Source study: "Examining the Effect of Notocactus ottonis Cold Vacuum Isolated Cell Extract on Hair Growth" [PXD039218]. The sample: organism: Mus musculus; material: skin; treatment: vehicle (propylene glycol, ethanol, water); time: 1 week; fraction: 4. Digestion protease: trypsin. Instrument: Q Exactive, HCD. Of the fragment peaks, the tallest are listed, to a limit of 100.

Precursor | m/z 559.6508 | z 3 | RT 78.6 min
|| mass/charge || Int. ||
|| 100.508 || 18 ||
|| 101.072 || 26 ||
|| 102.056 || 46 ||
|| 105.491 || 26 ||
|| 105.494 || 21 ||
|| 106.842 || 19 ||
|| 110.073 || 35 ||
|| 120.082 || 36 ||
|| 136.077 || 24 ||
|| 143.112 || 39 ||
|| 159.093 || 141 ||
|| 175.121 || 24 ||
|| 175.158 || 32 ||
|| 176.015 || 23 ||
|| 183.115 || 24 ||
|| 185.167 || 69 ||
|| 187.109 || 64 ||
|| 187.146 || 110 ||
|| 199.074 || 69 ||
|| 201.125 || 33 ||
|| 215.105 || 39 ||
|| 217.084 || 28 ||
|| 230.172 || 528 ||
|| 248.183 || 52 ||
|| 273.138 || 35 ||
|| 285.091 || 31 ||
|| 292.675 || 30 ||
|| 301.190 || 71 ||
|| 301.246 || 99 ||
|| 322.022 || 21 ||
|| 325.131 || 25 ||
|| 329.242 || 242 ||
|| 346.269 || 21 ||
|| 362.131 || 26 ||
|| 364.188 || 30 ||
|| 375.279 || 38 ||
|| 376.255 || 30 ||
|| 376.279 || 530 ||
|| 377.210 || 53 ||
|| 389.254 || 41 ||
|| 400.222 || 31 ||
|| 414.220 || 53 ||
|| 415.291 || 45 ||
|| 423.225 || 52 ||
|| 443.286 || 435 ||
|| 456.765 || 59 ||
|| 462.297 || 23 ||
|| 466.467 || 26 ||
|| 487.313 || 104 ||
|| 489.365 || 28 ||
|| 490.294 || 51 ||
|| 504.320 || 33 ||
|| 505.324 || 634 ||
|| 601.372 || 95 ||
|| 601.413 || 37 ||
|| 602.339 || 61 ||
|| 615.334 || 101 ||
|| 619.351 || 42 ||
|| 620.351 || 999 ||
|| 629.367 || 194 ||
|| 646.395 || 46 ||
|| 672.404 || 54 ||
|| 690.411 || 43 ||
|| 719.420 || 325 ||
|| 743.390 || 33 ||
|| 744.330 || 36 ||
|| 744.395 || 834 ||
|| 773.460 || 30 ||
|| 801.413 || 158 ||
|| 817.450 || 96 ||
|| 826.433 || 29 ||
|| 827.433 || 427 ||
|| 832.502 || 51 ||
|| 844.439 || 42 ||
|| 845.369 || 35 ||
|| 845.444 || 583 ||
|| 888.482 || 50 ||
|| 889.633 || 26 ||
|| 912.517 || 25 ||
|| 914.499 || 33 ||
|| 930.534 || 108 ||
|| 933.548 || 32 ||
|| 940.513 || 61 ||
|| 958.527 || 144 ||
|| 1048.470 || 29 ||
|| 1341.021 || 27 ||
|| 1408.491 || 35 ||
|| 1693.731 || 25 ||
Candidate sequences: {"(tmt)-VNWDTLVDEK(tmt)": 0.99}
Precursor mass error: +7.1 ppm | Share of listed intensity explained: 75% | Protein match: Periplakin (Ppl, Q9R269) | Location: 136-145 | Observed mass: 1675.931 Da | Order taken from the database: none
Assigned peaks:
- 102.056: imm. E
- 159.093: imm. W
- 187.109: int. VD-CO
- 199.074: int. DT-H2O
- 215.105: int. VD
- 217.084: int. DT
- 230.172: tag ion
- 301.246: a1
- 329.242: b1
- 376.279: y1
- 415.291: a2
- 443.286: b2
- 487.313: y2-H2O
- 505.324: y2
- 601.372: a3
- 602.339: y3-H2O
- 620.351: y3
- 629.367: b3
- 719.420: y4
- 744.395: b4
- 817.450: a5
- 827.433: b5-H2O
- 832.502: y5
- 845.444: b5
- 930.534: a6
- 933.548: y6
- 940.513: b6-H2O
- 958.527: b6